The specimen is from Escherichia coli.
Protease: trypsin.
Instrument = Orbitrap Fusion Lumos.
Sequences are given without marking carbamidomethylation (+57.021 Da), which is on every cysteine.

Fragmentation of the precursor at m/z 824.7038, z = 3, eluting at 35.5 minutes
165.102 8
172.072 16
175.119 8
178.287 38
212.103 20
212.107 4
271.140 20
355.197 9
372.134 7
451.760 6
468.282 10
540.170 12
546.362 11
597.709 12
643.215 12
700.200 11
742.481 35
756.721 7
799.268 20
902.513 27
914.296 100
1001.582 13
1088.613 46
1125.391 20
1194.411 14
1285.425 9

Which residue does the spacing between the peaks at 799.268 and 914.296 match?
gap=115.028; residue=aspartate (D); residue mass=115.027

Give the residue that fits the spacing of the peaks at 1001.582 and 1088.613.
A gap of 87.031 fits serine (S), residue mass 87.032.

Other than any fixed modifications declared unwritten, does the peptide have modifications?
Yes, it has cyclisation to pyroglutamate on the N-terminus.

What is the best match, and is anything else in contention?
(pyro)-QCMHCVDPNCVSVCPVSALKK
Posterior probability: 99%

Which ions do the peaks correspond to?
546.36 is y5, 742.48 is y7, 902.51 is y8, 451.76 is y8 2+, 1001.58 is y9, 1088.61 is y10, 540.17 is b4, 700.20 is b5, 799.27 is b6, 914.30 is b7, 1125.39 is b9, 1285.43 is b10, 643.22 is b10 2+, 212.10 is int(PN), 355.20 is int(PVSA), 372.13 is int(PNC), 468.28 is int(PVSAL)

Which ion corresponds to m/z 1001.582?
m/z 1001.582 is y9: the last 9 residues (VCPVSALKK), charge 1+.